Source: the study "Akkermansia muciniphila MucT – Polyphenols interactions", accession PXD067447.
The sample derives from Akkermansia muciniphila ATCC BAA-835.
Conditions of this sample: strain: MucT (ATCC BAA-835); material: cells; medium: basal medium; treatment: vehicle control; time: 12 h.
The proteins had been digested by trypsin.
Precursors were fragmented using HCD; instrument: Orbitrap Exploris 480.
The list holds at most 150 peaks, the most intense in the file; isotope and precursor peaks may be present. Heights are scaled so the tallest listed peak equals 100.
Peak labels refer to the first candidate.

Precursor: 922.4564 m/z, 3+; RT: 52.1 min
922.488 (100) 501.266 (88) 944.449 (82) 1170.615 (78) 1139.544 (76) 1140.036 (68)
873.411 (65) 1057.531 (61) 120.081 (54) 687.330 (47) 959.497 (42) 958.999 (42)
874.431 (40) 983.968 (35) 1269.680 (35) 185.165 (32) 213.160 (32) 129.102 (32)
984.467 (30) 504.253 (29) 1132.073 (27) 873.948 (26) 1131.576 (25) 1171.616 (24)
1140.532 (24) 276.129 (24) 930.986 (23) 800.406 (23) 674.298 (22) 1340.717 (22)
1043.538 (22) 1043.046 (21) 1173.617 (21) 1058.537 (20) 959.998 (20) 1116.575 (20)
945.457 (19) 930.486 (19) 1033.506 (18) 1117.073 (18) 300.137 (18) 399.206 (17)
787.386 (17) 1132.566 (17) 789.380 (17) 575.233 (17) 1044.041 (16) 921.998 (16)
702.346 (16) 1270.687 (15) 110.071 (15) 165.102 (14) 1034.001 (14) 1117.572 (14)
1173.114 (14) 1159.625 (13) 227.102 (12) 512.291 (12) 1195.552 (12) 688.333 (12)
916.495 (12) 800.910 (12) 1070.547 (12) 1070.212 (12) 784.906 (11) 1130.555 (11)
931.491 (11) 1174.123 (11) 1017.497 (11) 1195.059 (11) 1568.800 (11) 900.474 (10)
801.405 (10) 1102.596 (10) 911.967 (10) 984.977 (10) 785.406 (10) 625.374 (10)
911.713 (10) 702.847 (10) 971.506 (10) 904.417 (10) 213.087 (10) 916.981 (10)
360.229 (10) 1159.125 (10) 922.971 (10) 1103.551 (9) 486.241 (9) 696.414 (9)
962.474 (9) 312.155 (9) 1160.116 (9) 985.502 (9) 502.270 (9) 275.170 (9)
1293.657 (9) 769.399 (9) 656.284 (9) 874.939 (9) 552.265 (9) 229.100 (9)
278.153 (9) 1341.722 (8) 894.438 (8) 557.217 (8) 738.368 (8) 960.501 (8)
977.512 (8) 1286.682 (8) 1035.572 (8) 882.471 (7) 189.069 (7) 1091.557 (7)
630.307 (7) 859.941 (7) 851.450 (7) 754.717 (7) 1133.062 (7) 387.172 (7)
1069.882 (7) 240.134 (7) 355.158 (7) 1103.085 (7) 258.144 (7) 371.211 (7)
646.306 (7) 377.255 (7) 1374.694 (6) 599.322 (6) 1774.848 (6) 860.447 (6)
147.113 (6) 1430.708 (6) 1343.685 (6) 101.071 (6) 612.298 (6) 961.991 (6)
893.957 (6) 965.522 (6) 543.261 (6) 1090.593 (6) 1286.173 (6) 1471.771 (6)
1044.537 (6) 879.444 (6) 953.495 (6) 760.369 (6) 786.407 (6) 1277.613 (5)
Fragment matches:
y19^2 1139.544
y19^2+i 1140.036
F immonium 120.081
y16^2 983.968
a2 185.165
b2 213.160
y1-18 129.102
y16^2+i 984.467
y4 504.253
b19^2+i 1132.073
b19^2 1131.576
y19^2+2i 1140.532
y17^2 1033.506
b19^2+2i 1132.566
y7 789.380
H immonium 110.071
y17^2+i 1034.001
y20-17^2+i 1195.552
y10 1130.555
y9 1017.497
y20-17^2 1195.059
y16^2+2i 984.977
y8 904.417
b3 360.229
y4-18 486.241
int(PDV) 312.155
y11 1293.657
y2 278.153
b19^2+3i 1133.062
y1 147.113
y12 1430.708
Q immonium 101.071
Proposed sequence: VIFQPDVPEYFHYILDGVEPEMK
Confidence: firm, 99%
Runners-up: none close
Modifications: none
Mass error: +0.6 ppm
Explained intensity: 27%
Cleavages seen: 14 of 22
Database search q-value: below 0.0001
Protein match: Secreted protein (Amuc_1767, B2UMM9)
Location: 222-244
Organism: Akkermansia muciniphila
Looks chimeric with: GMSPMAVLLAWGEPEQK, 2+, precursor 922.46. Ions: b2 189.069, y2 275.170, y4 501.266, b6 575.233, y5 630.307, b7 674.298, y6 687.330, b8 787.386, y7 873.411, b9 900.474, y8 944.449, b10 971.506, y9 1057.531, y10 1170.615, y11 1269.680, y12 1340.717, y13 1471.771